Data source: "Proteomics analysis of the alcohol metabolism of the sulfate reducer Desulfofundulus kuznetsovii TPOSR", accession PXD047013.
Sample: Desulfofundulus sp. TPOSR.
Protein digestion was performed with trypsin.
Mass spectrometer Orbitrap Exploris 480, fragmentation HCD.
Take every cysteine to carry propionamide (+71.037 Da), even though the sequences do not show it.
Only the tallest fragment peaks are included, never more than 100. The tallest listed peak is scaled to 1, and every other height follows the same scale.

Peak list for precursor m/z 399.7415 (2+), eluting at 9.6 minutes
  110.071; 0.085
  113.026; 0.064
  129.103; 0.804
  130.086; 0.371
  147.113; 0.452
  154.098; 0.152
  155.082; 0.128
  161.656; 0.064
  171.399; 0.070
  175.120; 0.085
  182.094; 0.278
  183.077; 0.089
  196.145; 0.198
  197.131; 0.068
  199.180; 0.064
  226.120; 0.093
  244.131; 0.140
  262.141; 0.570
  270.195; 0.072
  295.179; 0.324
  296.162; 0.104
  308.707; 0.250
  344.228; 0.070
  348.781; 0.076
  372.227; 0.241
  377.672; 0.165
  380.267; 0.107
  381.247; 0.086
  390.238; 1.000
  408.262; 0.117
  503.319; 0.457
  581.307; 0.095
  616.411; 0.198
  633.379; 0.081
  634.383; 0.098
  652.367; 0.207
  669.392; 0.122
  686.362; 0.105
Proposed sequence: (pyro)-QALIKDK (confidence 0.99)
Modifications: cyclisation to pyroglutamate on the N-terminus
Matched intensity: 66%
Bonds covered: 6 of 6
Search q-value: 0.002
Order not fixed by the main ion series: none
Assignments: 129.103 = y1-H2O+, 130.086 = y1-NH3+, 147.113 = y1+, 155.082 = a2+, 183.077 = b2+, 244.131 = y2-H2O+, 262.141 = y2+, 296.162 = b3+, 308.707 = y5++, 344.228 = y6++, 372.227 = y3-H2O+, 390.238 = y3+, 503.319 = y4+, 616.411 = y5+, 652.367 = b6+